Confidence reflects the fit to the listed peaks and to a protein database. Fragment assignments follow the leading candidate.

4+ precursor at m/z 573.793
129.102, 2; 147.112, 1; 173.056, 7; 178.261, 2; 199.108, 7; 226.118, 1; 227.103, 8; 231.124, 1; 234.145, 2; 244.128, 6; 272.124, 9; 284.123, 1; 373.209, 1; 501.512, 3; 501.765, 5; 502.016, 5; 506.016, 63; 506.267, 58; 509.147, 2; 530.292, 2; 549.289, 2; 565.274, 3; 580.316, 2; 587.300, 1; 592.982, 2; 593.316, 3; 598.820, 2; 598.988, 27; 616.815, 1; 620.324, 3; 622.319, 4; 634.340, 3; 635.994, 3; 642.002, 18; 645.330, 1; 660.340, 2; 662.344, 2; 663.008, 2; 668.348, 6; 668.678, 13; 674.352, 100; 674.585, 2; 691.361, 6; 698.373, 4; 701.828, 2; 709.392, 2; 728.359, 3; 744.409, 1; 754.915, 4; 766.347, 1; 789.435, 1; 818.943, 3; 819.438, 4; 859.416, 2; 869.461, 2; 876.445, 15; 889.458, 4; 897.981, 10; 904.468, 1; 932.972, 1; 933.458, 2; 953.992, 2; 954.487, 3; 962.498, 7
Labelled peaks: 789.435 y6; 530.292 y8++; 598.820 y9++; 634.340 y10++; 698.373 y11++; 754.915 y12++; 818.943 y13++; 869.461 y14++; 897.981 y15++; 598.988 y15+++; 962.498 y16++; 642.002 y16+++; 674.352 y17+++; 506.016 y17++++; 173.056 b2; 272.124 b3; 889.458 y15-NH3++; 953.992 y16-NH3++; 766.347 b8-H2O; 244.128 a3; 199.108 PT internal; 227.103 PE internal; 284.123 PEG internal; 506.267 y17++++ M+1; 819.438 y13++ M+1; 954.487 y16-NH3++ M+1
Possible identities: {"DGVPEGTQLQAHRNPTYRPR": "high"}
Formula: C97H154N34O31
Share of listed intensity explained: 76%
Bond coverage: 12 of 19
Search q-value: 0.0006
From protein: Y-box-binding protein 3 (Ybx3, Q9JKB3)
Species: Mus musculus
Residues the ladder does not order: D1-G2, R13-N14, P15-R20
Likely also present: DGVGQAASEVSK, 2+, precursor 574.28. Ions: 147.112 y1; 234.145 y2; 549.289 y5; 620.324 y6; 691.361 y7; 876.445 y9

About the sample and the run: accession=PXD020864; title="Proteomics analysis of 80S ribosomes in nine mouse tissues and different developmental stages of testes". Taxon: Mus musculus. Sample conditions: material: testis; time: adult; extract: 80S ribosome (monosome) proteins. Protease used: trypsin. Acquisition details: instrument Orbitrap Fusion Lumos, fragmentation HCD.